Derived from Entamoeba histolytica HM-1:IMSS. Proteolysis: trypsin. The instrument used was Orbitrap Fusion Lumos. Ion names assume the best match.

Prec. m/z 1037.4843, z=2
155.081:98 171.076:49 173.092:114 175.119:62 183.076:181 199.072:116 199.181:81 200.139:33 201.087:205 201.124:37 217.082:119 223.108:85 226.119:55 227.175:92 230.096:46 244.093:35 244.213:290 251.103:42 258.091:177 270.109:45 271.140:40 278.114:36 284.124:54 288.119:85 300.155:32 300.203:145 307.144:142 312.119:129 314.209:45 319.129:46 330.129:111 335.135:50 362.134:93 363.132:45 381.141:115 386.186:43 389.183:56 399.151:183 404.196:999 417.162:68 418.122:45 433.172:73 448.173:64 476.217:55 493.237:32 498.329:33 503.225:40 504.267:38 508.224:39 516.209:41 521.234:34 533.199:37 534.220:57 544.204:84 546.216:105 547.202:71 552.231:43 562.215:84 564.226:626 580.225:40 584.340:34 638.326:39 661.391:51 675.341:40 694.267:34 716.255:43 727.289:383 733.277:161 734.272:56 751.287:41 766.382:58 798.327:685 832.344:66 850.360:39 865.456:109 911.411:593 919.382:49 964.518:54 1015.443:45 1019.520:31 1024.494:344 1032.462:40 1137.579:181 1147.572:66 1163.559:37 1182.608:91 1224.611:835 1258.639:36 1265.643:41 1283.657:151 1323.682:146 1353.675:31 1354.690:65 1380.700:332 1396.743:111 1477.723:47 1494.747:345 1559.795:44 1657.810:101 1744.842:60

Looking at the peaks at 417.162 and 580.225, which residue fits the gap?
Observed difference: 163.063. Matching residue: tyrosine (Y). Residue mass: 163.063.

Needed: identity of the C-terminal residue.
K, lysine.

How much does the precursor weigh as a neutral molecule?
The m/z less the proton mass (1.00728), all multiplied by 2, is 2072.954 Da.

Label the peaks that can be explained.
a(2) (173.092), b(2)-H2O (183.076), int. ES-H2O (199.072), int. LI-CO (199.181), b(2) (201.087), int. SL (201.124), int. ES (217.082), int. SY-CO (223.108), int. LI (227.175), int. C(cam)P-CO (230.096), int. SY (251.103), int. C(cam)P (258.091), int. AES-H2O (270.109), int. NGV (271.140), int. YN (278.114), int. AES (288.119), y(2) (307.144), b(3)-H2O (312.119), int. SLI (314.209), b(3) (330.129), int. YNG (335.135), y(3)-H2O (386.186), b(4)-H2O (399.151), y(3) (404.196), b(4) (417.162), int. C(cam)PC(cam) (418.122), int. IAYC(cam) (508.224), y(4)-H2O (546.216), y(4)-NH3 (547.202), a(5) (552.231), b(5)-H2O (562.215), y(4) (564.226), b(5) (580.225), b(6) (694.267), y(5) (727.289), b(7)-H2O (733.277), b(7) (751.287), y(6) (798.327), b(8)-H2O (832.344), b(8) (850.360), y(7) (911.411), b(9)-H2O (919.382), y(8) (1024.494), b(10)-H2O (1032.462), y(9) (1137.579), b(11) (1163.559), y(10) (1224.611), b(12)-H2O (1258.639), y(11) (1323.682), y(12) (1380.700), y(13)-NH3 (1477.723), y(13) (1494.747), y(14) (1657.810), y(15) (1744.842)

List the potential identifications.
EAESYNGVSLIIAYC(cam)PC(cam)K (secure)